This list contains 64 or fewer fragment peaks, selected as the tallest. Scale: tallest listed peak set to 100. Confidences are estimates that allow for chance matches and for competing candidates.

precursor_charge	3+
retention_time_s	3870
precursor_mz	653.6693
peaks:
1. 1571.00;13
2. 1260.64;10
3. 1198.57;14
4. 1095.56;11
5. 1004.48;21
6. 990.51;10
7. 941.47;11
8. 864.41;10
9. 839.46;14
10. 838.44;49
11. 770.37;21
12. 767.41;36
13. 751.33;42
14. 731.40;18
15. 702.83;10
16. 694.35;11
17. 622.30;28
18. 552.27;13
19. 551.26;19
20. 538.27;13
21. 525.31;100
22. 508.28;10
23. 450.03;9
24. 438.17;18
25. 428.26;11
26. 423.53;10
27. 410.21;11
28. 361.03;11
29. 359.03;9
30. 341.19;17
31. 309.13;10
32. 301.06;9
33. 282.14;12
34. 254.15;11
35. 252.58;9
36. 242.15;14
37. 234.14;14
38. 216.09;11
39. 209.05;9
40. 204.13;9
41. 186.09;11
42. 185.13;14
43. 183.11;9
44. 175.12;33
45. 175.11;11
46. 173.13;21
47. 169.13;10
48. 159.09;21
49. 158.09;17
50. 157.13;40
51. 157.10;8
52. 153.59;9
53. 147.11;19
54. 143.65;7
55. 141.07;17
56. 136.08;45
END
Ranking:
  [+43.0058]-QHELAELGTVANQPGPVR [probable, 90%]
Mods: carbamylation on the N-terminus; Protein's organism: Nitrospira moscoviensis; Measured neutral mass: 1957.986 Da
Explained peaks:
mz,ion
157.13,internal LA-CO
158.09,y1-NH3
175.12,y1
185.13,internal LA
186.09,internal AN
254.15,internal GPV
309.13,b2
428.26,y4
438.17,b3
508.28,y5-NH3
525.31,y5
551.26,b4
552.27,b10-H2O++
622.30,b5
751.33,b6
767.41,y7
838.44,y8
864.41,b7
1004.48,b9-H2O

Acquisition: The sample was taken from Nitrospira moscoviensis. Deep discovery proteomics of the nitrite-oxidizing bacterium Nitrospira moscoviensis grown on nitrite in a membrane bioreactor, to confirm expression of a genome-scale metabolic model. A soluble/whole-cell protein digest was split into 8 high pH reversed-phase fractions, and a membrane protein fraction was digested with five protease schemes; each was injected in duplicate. Recorded for this sample: run type: fraction series; strain: M-1; genome: NZ_CP011801.1; material: cells; medium: NOB mineral salts medium with nitrite; setting: membrane bioreactor, steady state; extract: soluble protein fraction, high pH reversed-phase fractionated; fraction: high pH fraction 4. The protease used was trypsin. Source instrument: Q Exactive.